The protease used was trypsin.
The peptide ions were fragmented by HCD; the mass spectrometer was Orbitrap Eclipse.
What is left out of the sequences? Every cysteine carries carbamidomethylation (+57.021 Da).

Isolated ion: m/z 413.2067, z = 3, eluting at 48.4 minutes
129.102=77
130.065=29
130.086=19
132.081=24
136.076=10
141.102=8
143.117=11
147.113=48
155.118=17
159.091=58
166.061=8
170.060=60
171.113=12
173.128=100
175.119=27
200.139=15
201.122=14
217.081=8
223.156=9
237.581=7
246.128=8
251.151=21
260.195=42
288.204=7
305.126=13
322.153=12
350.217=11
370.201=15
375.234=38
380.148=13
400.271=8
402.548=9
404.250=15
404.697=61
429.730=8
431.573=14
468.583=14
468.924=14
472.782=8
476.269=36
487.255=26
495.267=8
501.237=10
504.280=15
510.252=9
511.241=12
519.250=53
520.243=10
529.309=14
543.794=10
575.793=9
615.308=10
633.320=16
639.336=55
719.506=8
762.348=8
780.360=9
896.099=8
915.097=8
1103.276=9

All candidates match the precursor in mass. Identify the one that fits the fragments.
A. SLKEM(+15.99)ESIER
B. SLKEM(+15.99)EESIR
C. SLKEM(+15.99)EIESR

B fits best. b and y ions matched to peaks: 7 for A, 9 for B and 7 for C.

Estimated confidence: 0.99
Peaks accounted for: 173.128 = a2; 175.119 = y1; 201.122 = b2; 288.204 = y2; 375.234 = y3; 487.255 = y4-NH3; 504.280 = y4; 510.252 = y8-H2O^2+; 519.250 = y8^2+; 543.794 = y9-CH4SO^2+; 575.793 = y9^2+; 615.308 = y5-H2O; 633.320 = y5; 762.348 = y6-H2O; 780.360 = y6